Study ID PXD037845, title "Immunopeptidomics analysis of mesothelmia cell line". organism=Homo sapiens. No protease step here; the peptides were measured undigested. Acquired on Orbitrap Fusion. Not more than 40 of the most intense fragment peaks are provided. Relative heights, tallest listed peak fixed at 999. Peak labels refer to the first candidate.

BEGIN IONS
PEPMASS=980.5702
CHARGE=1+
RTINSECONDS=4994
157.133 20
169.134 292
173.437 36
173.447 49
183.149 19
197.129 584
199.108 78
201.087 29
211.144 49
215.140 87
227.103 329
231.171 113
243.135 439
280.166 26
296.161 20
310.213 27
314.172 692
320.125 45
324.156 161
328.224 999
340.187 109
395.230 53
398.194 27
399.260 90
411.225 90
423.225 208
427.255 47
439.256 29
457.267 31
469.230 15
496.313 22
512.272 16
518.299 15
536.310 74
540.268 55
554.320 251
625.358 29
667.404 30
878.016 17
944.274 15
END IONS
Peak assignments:
231.171	y_2
328.224	y_3
457.267	y_4
554.320	y_5
667.404	y_6
243.135	b_2
314.172	b_3
427.255	b_4
310.213	y_3-H2O
439.256	y_4-H2O
536.310	y_5-H2O
215.140	a_2
399.260	a_4
169.134	internal-PV-CO
183.149	internal-LP-CO
197.129	internal-PV
199.108	internal-PE-CO
201.087	internal-EA
211.144	internal-LP
227.103	internal-PE
324.156	internal-PEP
340.187	internal-LPE
411.225	internal-EALP
423.225	internal-PEPV
Proposed peptides: {"LEALPEPVI": "almost certain"}
Mods: none; Elemental formula: C46H77N9O14; Theoretical neutral mass: 979.5590 Da; Error: +4.0 ppm; Share of listed intensity explained: 91%; Backbone bonds with an ion: 6 of 8; Species: Homo sapiens; Precursor neutral mass: 979.563 Da